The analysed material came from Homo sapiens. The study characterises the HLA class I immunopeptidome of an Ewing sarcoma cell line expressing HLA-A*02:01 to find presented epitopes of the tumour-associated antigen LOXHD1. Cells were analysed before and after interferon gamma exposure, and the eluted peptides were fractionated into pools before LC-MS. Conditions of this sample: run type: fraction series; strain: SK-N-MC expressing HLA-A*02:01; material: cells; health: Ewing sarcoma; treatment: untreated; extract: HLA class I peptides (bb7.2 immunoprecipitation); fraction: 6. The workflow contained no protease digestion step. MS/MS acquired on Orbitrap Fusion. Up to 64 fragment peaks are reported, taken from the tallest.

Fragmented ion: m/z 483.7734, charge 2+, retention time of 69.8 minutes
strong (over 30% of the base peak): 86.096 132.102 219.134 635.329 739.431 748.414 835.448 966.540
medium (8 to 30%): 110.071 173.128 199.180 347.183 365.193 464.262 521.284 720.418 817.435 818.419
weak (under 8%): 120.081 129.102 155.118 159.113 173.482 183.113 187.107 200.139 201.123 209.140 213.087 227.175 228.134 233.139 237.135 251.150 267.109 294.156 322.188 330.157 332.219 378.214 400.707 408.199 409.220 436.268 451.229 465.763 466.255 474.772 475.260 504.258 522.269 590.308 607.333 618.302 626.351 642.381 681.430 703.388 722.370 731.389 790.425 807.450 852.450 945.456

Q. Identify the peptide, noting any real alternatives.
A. {"NIHVGNISL": "99%"}

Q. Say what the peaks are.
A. {"132.102": "y1 +L", "219.134": "y2 +S", "332.219": "y3 +I", "228.134": "b2 +NI", "365.193": "b3 +H", "464.262": "b4 +V", "521.284": "b5 +G", "635.329": "b6 +N", "748.414": "b7 +I", "835.448": "b8 +S", "201.123": "y2-H2O", "347.183": "b3-H2O", "504.258": "b5-NH3", "618.302": "b6-NH3", "731.389": "b7-NH3", "817.435": "b8-H2O", "818.419": "b8-NH3", "409.220": "b8-H2O++", "200.139": "a2", "436.268": "a4", "607.333": "a6", "720.418": "a7", "807.450": "a8", "474.772": "prec-H2O++", "475.260": "prec-NH3++", "966.540": "prec", "209.140": "int. HV-CO", "237.135": "int. HV", "251.150": "int. IH", "294.156": "int. HVG", "408.199": "int. HVGN", "86.096": "immonium L/I", "110.071": "immonium H"}

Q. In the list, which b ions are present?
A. b2, b3, b4, b5, b6, b7 and b8.

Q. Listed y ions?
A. y1, y2 and y3.